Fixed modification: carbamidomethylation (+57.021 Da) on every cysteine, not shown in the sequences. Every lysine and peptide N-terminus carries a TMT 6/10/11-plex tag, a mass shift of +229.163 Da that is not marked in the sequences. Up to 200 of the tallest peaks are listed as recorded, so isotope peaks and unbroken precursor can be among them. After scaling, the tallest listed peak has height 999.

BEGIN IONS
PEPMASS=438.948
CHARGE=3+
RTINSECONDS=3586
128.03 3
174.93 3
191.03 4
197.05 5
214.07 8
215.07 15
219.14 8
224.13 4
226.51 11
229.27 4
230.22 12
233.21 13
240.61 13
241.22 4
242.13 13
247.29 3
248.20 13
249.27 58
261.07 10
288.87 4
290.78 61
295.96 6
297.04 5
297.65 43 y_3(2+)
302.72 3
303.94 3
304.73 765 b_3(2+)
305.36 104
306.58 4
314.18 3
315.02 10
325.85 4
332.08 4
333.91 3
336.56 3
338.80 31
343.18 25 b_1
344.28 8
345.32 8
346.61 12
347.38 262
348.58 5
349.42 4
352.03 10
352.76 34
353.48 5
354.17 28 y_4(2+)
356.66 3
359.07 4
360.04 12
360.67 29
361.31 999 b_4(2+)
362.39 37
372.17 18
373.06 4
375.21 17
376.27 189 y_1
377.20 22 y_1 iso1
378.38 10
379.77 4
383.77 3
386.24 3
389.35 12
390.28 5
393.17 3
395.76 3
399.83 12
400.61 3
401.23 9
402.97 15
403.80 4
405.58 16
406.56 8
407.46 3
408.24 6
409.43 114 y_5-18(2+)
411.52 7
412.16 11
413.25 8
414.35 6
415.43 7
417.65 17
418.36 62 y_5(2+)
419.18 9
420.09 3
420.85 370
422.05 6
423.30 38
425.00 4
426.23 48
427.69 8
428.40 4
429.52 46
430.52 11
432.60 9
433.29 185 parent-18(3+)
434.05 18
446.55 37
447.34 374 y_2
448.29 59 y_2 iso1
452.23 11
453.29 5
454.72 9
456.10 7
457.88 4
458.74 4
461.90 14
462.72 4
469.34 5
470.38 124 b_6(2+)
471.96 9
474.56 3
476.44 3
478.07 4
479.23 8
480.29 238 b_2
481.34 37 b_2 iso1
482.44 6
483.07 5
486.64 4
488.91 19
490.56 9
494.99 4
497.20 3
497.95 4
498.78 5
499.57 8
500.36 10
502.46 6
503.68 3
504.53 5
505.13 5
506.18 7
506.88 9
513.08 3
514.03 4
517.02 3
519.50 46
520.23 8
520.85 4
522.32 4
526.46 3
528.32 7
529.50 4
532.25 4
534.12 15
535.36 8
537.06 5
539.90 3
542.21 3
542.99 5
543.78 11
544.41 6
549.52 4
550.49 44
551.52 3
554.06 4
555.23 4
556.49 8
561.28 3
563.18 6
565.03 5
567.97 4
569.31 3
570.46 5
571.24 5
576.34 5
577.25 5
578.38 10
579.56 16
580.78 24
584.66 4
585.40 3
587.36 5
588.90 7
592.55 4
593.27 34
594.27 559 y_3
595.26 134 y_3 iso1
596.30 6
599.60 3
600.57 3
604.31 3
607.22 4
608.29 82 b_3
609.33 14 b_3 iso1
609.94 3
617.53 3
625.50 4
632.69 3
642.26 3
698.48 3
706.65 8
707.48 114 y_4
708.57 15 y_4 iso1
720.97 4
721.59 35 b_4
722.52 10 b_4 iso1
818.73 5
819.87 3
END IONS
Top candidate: LHQLFAK
Certainty: confident
PTMs: only the fixed ones; Theoretical neutral mass: 1313.8225 Da; Matched intensity: 64%; From protein: Corticosteroid-binding globulin (SERPINA6, P08185); Position in protein: 112-118; Precursor neutral mass: 1313.822 Da; Peptide ends: one end was not made by the enzyme

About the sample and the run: Material from Homo sapiens was analysed. BALF supernatant filtered, concentrated, albumin/IgG depleted, acetone precipitated, FASP trypsin digestion, TMT 10-plex labelling, pooled, C18 StageTip high-pH fractionation (10 fractions); nanoLC C18, Orbitrap Fusion Lumos, positive DDA SPS-MS3. Conditions of this sample: material: bronchoalveolar lavage fluid supernatant; mixed groups: active TB pretreatment and end of treatment in one TMT set; extract: albumin and IgG depleted, C18 StageTip fractionated peptides; fraction: fraction 9. The sample was digested using trypsin. The fragmentation method was CID, and the measurements were made on Orbitrap Fusion Lumos. Expect fragment mass errors of up to 0.5 m/z.